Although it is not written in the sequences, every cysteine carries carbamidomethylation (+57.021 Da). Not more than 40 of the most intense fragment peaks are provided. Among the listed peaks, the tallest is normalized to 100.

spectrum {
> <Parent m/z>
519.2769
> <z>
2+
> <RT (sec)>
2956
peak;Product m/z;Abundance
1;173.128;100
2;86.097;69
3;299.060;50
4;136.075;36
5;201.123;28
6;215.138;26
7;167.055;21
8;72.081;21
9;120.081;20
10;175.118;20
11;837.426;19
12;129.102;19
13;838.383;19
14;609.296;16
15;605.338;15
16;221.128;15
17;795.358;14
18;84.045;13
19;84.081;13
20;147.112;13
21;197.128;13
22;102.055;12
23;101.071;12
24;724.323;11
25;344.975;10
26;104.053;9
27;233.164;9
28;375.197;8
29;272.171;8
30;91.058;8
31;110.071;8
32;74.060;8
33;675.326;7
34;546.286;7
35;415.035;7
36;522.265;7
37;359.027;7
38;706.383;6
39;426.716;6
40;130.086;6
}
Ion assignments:
a2 173.128
Imm-Y 136.075
b2 201.123
Imm-V 72.081
y1 175.118
y7 837.426
y5 605.338
Imm-M 104.053
a1 74.060
y6 706.383
First choice: TVMTPYAVR
Probability correct: 0.99
Precursor error: +1.6 ppm
Intensity explained: 37%
Bonds covered: 4 of 8
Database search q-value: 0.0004
From protein: Extracellular matrix protein 1b (LOC115567919, A0A671X3S3)
Protein positions: 259-267
Species: Sparus aurata
Measured neutral mass: 1036.539 Da
Further peaks fit a co-eluting peptide: ELADSFAER, 2+, precursor 519.25. Ions: y3 375.197, y4 522.265, y5 609.296, y6 724.323, y7 795.358

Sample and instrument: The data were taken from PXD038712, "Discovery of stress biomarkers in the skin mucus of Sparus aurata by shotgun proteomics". Origin (species): Sparus aurata. Sample details: material: skin mucus; treatment: hypoxia. Protein cleavage by trypsin. Acquisition instrument: Q Exactive.